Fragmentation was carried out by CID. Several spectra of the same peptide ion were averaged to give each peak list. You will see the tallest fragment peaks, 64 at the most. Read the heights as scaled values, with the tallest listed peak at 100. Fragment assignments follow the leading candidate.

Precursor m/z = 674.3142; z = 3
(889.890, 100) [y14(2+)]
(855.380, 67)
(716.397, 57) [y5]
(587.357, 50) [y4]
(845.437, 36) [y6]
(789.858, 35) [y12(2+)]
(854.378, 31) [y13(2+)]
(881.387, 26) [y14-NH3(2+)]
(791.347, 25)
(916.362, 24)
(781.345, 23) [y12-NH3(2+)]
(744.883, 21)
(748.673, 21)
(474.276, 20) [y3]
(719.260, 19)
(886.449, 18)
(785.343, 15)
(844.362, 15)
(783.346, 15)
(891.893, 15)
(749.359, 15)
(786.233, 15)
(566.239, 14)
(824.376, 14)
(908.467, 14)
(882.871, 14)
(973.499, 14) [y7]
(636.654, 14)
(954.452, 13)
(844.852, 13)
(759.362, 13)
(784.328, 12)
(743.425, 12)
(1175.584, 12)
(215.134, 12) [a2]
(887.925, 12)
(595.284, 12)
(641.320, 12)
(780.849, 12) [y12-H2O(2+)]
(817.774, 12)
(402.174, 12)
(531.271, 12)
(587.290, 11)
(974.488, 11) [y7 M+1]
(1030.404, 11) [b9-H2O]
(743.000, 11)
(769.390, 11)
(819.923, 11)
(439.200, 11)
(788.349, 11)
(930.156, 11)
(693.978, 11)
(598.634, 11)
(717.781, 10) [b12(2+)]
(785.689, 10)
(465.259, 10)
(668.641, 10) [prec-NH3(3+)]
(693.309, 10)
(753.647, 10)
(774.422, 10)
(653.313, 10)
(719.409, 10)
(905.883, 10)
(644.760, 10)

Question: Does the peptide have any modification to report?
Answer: Yes, list carbamidomethylation on C6.

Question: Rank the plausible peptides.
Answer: {"EIAEDC(+57.02)KDSQEELWLR": "99%"}

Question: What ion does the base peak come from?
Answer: The annotation at m/z 889.890 is y14(2+), which stands for the last 14 residues (AEDCKDSQEELWLR), charge 2+.